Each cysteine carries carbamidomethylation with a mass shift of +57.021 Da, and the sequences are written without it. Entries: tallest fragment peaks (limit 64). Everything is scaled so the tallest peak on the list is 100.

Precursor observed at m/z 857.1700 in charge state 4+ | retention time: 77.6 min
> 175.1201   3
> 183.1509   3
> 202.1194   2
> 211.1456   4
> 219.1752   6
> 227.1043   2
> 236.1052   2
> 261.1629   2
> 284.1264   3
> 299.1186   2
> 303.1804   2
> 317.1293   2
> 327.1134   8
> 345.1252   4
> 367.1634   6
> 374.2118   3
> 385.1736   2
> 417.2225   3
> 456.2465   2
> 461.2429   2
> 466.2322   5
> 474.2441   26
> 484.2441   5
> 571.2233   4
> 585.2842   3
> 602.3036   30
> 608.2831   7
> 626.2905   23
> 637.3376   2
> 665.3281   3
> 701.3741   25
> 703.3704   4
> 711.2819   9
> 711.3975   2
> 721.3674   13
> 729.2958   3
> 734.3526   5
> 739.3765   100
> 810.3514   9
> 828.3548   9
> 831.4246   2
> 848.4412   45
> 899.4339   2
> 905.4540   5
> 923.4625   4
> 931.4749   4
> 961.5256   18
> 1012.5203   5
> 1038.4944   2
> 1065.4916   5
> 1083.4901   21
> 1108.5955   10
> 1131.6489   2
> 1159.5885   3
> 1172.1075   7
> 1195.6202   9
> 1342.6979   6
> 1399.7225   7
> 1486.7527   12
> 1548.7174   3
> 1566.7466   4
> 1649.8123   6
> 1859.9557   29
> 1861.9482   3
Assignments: 175.1201 = y1 | 303.1804 = y2 | 417.2225 = y3 | 474.2441 = y4 | 602.3036 = y5 | 701.3741 = y6 | 848.4412 = y7 | 961.5256 = y8 | 1108.5955 = y9 | 1195.6202 = y10 | 1342.6979 = y11 | 1399.7225 = y12 | 1486.7527 = y13 | 1649.8123 = y14 | 1859.9557 = y16 | 1172.1075 = y21(2+) | 626.2905 = b6 | 739.3765 = b7 | 923.4625 = b9 | 1083.4901 = b10 | 608.2831 = b6-H2O | 721.3674 = b7-H2O | 905.4540 = b9-H2O | 1065.4916 = b10-H2O | 1548.7174 = b15-H2O | 183.1509 = int(IP-CO) | 211.1456 = int(IP) | 227.1043 = int(PE) | 261.1629 = int(FL) | 284.1264 = int(PEG) | 327.1134 = int(PSC-H2O) | 345.1252 = int(PSC) | 374.2118 = int(PLY) | 385.1736 = int(PEGT) | 461.2429 = int(PLYS) | 484.2441 = int(PEGTV) | 571.2233 = int(PSCPE) | 665.3281 = int(PLYSGF)
First choice: HSQTTAIPSCPEGTVPLYSGFSFLFVQGNQR
Confidence: 0.99
Alternative assignments: n/a
Formula: C153H229N41O47S
Theoretical neutral mass: 3424.6510 Da
Matched intensity: 82%
Bond coverage: 19 of 30
Protein match: Collagen alpha-3(IV) chain (COL4A3, Q01955)
Protein's organism: Homo sapiens

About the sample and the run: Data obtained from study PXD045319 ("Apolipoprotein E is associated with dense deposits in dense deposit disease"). Species: Homo sapiens. Conditions of this sample: material: laser-microdissected glomeruli (FFPE kidney biopsy); clinical group: C3 glomerulonephritis. Protein digestion was performed with trypsin.